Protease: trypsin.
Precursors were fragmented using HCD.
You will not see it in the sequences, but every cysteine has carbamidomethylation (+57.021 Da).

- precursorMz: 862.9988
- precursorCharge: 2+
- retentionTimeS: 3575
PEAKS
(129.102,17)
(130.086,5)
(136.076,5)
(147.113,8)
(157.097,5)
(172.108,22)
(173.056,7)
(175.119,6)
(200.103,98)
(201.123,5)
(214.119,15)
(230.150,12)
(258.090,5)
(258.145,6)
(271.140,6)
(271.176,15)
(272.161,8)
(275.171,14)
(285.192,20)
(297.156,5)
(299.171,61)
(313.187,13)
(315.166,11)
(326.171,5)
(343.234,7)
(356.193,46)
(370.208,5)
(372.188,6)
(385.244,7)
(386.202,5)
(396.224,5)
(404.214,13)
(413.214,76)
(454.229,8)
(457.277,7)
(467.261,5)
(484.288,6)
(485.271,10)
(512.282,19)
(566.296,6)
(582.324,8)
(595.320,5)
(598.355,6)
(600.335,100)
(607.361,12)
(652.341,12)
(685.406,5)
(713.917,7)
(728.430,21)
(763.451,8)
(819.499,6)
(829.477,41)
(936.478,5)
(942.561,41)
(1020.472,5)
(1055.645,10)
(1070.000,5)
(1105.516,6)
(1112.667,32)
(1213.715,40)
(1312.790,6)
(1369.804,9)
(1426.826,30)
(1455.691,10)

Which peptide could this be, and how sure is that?
1. (+43.01)-GVVGGVTGIITKPVEGAK, probability 99%

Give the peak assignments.
129.102 y1-H2O
130.086 y1-NH3
147.113 y1
157.097 internal-VG
172.108 a2
200.103 b2
201.123 y2-NH3
214.119 internal-VGG
230.150 internal-TK
258.145 y3-NH3
271.176 a3
272.161 internal-TGI
275.171 y3
299.171 b3
313.187 internal-VVGG
315.166 internal-GGVT
326.171 internal-PVE
343.234 internal-ITK
356.193 b4
385.244 internal-TGII
386.202 y4-H2O
404.214 y4
413.214 b5
454.229 internal-PVEGA
484.288 a6
485.271 y5-H2O
512.282 b6
582.324 y6-H2O
595.320 b7-H2O
598.355 y12-H2O²⁺
600.335 y6
607.361 y12²⁺
652.341 b8-H2O
685.406 y14²⁺
713.917 y15²⁺
728.430 y7
763.451 y16²⁺
829.477 y8
942.561 y9
1055.645 y10
1112.667 y11
1213.715 y12
1312.790 y13
1369.804 y14
1426.826 y15

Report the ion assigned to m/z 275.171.
mz=275.171; ion=y3; description=the last 3 residues (GAK), charge 1+